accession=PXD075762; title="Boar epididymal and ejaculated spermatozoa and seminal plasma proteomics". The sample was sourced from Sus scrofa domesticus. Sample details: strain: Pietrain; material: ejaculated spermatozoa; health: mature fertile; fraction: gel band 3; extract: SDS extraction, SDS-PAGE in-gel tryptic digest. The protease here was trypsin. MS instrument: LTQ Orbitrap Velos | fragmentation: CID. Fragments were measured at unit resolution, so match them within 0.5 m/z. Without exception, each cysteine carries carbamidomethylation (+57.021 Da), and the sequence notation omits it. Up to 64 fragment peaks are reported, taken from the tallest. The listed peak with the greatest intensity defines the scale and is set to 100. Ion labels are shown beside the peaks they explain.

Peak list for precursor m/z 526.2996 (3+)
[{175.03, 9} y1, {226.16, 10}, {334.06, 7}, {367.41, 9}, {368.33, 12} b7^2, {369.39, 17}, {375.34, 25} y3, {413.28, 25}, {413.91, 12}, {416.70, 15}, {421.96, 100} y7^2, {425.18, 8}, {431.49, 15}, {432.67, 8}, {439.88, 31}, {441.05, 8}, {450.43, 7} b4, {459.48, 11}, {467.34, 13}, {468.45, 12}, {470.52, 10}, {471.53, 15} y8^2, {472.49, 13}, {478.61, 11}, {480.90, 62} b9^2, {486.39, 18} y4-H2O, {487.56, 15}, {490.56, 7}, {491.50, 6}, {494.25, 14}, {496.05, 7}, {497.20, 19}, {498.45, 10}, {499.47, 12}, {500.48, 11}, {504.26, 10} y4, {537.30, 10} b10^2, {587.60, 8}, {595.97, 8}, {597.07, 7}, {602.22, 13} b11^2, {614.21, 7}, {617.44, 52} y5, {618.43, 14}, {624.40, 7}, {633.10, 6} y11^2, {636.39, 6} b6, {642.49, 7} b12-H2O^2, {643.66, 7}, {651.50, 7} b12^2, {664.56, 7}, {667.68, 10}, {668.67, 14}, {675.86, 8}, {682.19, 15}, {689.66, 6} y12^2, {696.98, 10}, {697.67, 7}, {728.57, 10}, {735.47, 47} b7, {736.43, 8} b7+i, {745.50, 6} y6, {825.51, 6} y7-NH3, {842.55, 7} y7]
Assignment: AKLHGEVPQIEVTR
Match confidence: firm
Mods: none | Monoisotopic mass: 1575.8733 Da | Bond coverage: 11 of 13 | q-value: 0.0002 | Measured neutral mass: 1575.877 Da | Order not fixed by the main ion series: A1-K2, G5-E6